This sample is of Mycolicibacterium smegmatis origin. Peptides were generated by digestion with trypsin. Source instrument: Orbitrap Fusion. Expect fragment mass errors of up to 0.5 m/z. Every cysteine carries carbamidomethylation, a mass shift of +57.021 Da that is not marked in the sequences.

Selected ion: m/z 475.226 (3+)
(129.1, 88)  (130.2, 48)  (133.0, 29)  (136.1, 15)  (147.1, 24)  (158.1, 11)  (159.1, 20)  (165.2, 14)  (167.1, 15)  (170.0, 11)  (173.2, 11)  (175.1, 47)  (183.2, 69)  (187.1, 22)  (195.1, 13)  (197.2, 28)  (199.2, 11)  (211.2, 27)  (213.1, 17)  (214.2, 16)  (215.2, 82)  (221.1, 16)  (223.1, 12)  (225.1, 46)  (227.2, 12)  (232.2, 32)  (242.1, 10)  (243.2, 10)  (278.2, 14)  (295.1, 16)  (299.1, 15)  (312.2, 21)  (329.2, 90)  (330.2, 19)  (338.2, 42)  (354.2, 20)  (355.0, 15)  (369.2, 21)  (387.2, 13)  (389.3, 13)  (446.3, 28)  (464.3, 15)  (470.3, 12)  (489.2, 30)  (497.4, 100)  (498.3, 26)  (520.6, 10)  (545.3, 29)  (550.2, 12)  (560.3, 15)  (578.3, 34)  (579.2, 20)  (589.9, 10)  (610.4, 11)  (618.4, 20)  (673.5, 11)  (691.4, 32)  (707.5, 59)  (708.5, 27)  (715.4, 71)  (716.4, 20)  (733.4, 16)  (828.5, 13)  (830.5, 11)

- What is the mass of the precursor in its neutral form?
  1422.656 Da, found by subtracting 1.00728 from the m/z and multiplying the difference by 3.

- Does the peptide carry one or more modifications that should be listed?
  No, none to report.

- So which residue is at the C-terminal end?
  R (arginine).

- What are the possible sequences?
  EELSHLPECPGR
Match probability: 0.99
Not ruled out: none close

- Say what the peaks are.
  y(1)-NH3+ 158.1, y(1)+ 175.1, y(2)-NH3+ 215.2, y(2)+ 232.2, y(3)-NH3+ 312.2, y(3)+ 329.2, b(3)-H2O+ 354.2, y(4)+ 489.2, b(5)-H2O+ 578.3, y(5)+ 618.4, b(6)-H2O+ 691.4, y(6)+ 715.4, y(6)+ iso1 716.4, y(7)+ 828.5

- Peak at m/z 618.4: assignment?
  m/z 618.4, ion y(5)+, the last 5 residues (ECPGR), charge 1+.

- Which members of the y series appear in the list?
  y1, y2, y3, y4, y5, y6 and y7.

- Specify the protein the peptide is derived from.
  Bifunctional short chain isoprenyl diphosphate synthase (MSMEG_1133, A0QRI9), residues 303 to 314 (shared; other genes: 1).

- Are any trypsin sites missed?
  No.